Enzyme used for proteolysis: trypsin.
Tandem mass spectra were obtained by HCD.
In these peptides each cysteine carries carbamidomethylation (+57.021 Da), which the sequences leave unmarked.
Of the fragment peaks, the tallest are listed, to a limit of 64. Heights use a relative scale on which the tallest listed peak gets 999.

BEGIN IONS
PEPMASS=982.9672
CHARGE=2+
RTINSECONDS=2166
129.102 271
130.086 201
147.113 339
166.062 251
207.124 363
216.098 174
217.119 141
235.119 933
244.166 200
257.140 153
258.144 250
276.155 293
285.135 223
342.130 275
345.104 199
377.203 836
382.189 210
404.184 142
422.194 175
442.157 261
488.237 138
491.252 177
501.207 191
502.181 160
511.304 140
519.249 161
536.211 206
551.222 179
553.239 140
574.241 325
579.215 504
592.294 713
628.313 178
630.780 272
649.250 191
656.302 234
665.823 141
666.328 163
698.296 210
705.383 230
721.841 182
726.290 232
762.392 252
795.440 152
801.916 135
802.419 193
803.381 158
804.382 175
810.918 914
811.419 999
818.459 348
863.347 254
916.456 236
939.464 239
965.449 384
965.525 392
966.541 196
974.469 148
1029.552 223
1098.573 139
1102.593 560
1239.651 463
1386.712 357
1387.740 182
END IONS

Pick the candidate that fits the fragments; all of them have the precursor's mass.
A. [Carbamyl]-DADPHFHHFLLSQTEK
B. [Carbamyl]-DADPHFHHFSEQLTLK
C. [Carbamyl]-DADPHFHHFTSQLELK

A fits best.

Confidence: high
Peaks accounted for:
129.102: y1-H2O
130.086: y1-NH3
147.113: y1
207.124: internal PH-CO
216.098: internal SQ
235.119: internal PH
257.140: internal HF-CO
258.144: y2-H2O
276.155: y2
285.135: internal HF
345.104: b3
377.203: y3
382.189: internal PHF
422.194: internal HFH
442.157: b4
488.237: y4-NH3
511.304: internal HFLL
519.249: internal PHFH
551.222: a5
574.241: b9^2
579.215: b5
592.294: y5
630.780: b10^2
656.302: internal PHFHH
705.383: y6
721.841: b12-H2O^2
726.290: b6
762.392: y12^2
801.916: y13-H2O^2
802.419: y13-H2O^2 iso1
810.918: y13^2
811.419: y13^2 iso1
818.459: y7
863.347: b7
965.525: y8
1102.593: y9
1239.651: y10
1386.712: y11